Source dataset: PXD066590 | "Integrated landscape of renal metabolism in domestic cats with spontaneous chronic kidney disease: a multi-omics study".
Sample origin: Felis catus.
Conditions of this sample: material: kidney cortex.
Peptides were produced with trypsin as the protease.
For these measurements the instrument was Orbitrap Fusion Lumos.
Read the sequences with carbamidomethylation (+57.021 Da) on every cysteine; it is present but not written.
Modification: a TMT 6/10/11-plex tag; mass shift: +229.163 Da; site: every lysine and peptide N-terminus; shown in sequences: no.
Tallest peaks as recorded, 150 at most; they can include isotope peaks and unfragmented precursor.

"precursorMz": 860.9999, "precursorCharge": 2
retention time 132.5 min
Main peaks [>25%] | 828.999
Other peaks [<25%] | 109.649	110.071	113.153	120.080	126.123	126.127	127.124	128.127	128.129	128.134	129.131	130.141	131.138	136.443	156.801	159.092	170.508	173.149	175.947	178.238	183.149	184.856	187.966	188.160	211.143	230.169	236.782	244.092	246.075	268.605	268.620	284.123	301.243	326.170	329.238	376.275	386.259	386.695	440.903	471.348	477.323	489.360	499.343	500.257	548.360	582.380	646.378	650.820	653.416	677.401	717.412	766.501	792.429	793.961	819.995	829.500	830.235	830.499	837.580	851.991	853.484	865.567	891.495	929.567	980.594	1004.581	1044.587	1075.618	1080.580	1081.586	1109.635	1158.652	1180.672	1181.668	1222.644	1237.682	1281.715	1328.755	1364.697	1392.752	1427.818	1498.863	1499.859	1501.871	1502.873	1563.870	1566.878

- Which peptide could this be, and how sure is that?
  VGLM(ox)AIVDEATK [0.99]

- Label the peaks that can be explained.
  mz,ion
376.28,y1+
477.32,y2+
548.36,y3+
677.40,y4+
792.43,y5+
891.50,y6+
1004.58,y7+
1075.62,y8+
1222.64,y9+
1392.75,y11+
329.24,b1+
386.26,b2+
499.34,b3+
646.38,b4+
717.41,b5+
929.57,b7+
1044.59,b8+
1158.65,y9-CH4SO+
1328.76,y11-CH4SO+
582.38,b4-CH4SO+
653.42,b5-CH4SO+
766.50,b6-CH4SO+
865.57,b7-CH4SO+
980.59,b8-CH4SO+
1109.64,b9-CH4SO+
1180.67,b10-CH4SO+
1281.72,b11-CH4SO+
301.24,a1+
471.35,a3+
829.00,precursor-CH4SO++
851.99,precursor-H2O++
230.17,whole tag
126.12,reporter ion
126.13,reporter ion
127.12,reporter ion
128.13,reporter ion
128.13,reporter ion
128.13,reporter ion
129.13,reporter ion
130.14,reporter ion
131.14,reporter ion
829.50,precursor-CH4SO++ 13C
1181.67,b10-CH4SO+ 13C

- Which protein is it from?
  Apolipoprotein A-I (APOA1, A0ABI7YH13), residues 300 to 311.

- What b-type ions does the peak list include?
  b1, b2, b3, b4, b5, b7 and b8.

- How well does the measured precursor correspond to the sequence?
  Compared with the calculated m/z (860.9996), the error amounts to +0.3 ppm.